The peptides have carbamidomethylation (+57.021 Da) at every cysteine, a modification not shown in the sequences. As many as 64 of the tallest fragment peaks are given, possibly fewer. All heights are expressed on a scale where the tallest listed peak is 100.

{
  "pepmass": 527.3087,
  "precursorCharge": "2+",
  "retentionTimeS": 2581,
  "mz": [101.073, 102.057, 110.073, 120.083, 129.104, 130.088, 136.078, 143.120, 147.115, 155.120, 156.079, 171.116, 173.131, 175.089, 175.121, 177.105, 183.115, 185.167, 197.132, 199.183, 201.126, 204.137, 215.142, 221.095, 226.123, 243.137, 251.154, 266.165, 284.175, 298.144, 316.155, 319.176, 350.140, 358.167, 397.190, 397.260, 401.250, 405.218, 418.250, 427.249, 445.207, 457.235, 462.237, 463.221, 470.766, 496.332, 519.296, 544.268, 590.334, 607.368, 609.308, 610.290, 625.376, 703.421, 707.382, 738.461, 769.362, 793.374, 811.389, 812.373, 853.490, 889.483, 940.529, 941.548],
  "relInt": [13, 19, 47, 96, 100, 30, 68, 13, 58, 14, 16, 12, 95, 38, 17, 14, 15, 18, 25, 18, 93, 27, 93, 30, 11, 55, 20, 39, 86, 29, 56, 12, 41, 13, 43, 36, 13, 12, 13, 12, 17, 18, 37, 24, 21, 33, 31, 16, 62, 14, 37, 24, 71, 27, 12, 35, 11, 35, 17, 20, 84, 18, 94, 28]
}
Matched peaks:
mz,ion
147.115,y1
284.175,y2
397.260,y3
496.332,y4
625.376,y5
738.461,y6
853.490,y7
427.249,y7++
940.529,y8
470.766,y8++
201.126,b2
316.155,b3
129.104,y1-H2O
130.088,y1-NH3
266.165,y2-H2O
607.368,y5-H2O
183.115,b2-H2O
298.144,b3-H2O
889.483,b8-H2O
173.131,a2
358.167,DIE internal
457.235,DIEV internal
102.057,Imm-E
110.073,Imm-H
Likeliest peptide: LSDIEVIHK
Estimated probability: 99%
Chemical formula: C47H80N12O15; Calculated mass: 1052.5866 Da; Precursor mass error: +15.4 ppm; Explained intensity: 50%; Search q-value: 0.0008; Specificity: one end was not made by the enzyme; Order taken from the database: none

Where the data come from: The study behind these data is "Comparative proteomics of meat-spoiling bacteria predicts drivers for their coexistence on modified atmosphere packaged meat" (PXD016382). Sample conditions: material: bacterial cells; medium: meat simulation medium; time: exponential growth phase. Digest: trypsin. Instrument: Q Exactive HF-X, HCD.